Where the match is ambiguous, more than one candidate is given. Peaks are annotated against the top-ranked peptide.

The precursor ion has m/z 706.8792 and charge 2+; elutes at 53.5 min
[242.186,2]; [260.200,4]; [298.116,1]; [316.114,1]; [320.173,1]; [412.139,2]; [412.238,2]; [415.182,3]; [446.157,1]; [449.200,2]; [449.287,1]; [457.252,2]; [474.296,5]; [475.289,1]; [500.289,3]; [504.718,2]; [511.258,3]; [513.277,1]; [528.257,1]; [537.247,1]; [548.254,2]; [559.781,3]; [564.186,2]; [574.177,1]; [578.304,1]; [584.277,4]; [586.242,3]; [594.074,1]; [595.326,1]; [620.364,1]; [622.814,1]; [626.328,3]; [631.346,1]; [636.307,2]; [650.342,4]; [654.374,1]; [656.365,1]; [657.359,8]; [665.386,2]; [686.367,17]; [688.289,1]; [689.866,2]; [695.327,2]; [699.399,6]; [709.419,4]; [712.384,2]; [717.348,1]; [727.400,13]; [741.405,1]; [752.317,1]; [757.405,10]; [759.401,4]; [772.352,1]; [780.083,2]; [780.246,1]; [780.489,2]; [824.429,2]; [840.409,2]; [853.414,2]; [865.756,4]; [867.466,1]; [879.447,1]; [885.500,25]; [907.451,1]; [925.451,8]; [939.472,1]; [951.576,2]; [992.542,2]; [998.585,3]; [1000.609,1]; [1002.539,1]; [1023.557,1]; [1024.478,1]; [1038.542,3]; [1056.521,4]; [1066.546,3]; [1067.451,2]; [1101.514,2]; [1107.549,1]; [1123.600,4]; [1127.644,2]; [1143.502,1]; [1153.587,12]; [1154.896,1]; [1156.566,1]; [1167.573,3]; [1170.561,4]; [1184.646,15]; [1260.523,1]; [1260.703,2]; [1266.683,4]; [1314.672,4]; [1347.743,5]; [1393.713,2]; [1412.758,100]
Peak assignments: 242.186 (y2-H2O) | 260.200 (y2) | 316.114 (internal EGE) | 320.173 (b6-NH3++) | 415.182 (b4) | 474.296 (y4) | 511.258 (b10-NH3++) | 528.257 (b5) | 656.365 (b6) | 657.359 (y12++) | 686.367 (y6) | 699.399 (a7) | 727.400 (b7) | 757.405 (y7) | 885.500 (y8) | 939.472 (b9) | 998.585 (y9) | 1038.542 (b10) | 1127.644 (y10) | 1153.587 (b11) | 1184.646 (y11) | 1412.758 (parent)
Best match: VEGEIKAPDVDIK
Chance of being right: 99%
Mods: none; Elemental formula: C62H105N15O22; Theoretical neutral mass: 1411.7559 Da; Share of listed intensity explained: 61%; Backbone bonds with an ion: 10 of 12; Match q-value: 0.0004; Protein: Neuroblast differentiation-associated protein AHNAK (AHNAK, Q09666); Protein positions: 1476-1488; Protein's organism: Homo sapiens

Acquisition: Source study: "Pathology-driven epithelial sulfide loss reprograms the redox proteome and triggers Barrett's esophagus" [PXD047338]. Taxonomy: Homo sapiens. The study examines protein persulfidation and total proteome changes in esophageal epithelium across healthy squamous, reflux-exposed (GERD) and metaplastic (Barrett's esophagus) tissue from patients. Experimental models altering hydrogen sulfide levels are also used. Recorded for this sample: material: esophageal biopsy. The enzyme used for digestion was trypsin. Spectra were acquired on timsTOF Pro 2.